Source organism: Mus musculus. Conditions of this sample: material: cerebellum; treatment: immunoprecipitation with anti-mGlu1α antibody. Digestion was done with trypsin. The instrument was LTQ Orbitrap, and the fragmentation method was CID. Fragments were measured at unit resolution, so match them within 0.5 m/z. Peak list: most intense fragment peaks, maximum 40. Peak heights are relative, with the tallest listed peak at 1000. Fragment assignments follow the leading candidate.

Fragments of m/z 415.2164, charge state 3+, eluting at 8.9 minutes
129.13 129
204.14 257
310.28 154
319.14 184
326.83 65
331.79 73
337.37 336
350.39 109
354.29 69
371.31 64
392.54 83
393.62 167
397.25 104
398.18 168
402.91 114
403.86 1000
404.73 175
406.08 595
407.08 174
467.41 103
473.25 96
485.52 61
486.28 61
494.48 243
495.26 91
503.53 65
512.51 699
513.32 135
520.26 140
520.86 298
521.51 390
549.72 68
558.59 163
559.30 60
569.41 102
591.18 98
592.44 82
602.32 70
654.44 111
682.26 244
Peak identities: y2 +GK (204.14), y3 +N(deam) (319.14), y4 +S (406.08), y5 +N (520.26), y6 +A (591.18), y11^2+ (494.48), y12^2+ +K (558.59), b3 +KKP (354.29), b11^2+ (520.86), y1-H2O or b2^2+ (129.13), y4 isotope (407.08)
Putative peptide: KKPGAGNANSN(deam)GK
Conf.: confident
PTMs: deamidation on N11 | Theoretical neutral mass: 1242.6317 Da | Cleavages seen: 8 of 12 | Taxon: Mus musculus | Neutral mass: 1242.627 Da